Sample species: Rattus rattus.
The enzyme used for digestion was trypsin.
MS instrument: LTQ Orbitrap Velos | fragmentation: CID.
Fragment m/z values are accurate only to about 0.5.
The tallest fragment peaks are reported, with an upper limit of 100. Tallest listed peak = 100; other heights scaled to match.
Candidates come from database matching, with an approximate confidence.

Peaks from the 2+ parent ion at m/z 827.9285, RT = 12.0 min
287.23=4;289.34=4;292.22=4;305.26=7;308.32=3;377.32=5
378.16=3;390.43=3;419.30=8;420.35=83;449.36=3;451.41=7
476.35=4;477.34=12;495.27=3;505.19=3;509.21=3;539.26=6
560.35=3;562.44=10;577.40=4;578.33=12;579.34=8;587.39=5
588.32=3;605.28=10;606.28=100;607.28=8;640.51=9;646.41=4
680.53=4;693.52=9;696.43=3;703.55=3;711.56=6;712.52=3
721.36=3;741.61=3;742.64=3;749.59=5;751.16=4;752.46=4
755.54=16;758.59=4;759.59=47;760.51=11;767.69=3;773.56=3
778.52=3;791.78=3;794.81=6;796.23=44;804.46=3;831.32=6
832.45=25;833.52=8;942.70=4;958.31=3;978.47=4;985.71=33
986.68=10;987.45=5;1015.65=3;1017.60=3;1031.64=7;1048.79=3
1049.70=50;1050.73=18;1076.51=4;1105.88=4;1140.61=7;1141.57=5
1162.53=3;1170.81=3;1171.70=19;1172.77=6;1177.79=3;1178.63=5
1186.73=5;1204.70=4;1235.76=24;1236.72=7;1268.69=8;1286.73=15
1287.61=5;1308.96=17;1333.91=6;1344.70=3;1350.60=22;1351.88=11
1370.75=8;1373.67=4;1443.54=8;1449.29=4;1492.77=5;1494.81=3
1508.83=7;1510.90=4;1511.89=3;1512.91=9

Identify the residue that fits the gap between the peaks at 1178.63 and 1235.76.
Gap of 57.13 observed, consistent with residue mass 57.02 for glycine (G).

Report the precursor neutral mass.
1653.842 Da, which is the difference m/z − 1.00728 multiplied by 2.

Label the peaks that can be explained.
m/z 451.41: y1 +K[iTRAQ8plex]
m/z 1049.70: y6
m/z 1178.63: y7 +E
m/z 1235.76: y8 +G
m/z 420.35: b1 +[iTRAQ8plex]-D
m/z 477.34: b2 +G
m/z 606.28: b3 +E
m/z 703.55: b4 +P
m/z 832.45: b5 +E
m/z 1076.51: b7 +PM[Oxidation]
m/z 1204.70: b8 +Q
m/z 562.44: y2-17
m/z 1031.64: y6-18
m/z 449.36: a2
m/z 578.33: a3
m/z 804.46: a5
m/z 607.28: b3 M+1
m/z 833.52: b5 M+1
m/z 1050.73: y6 M+1
m/z 1236.72: y8 M+1

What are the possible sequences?
#1 [iTRAQ8plex]-DGEPEPM[Oxidation]QK[iTRAQ8plex] (confidence 99%)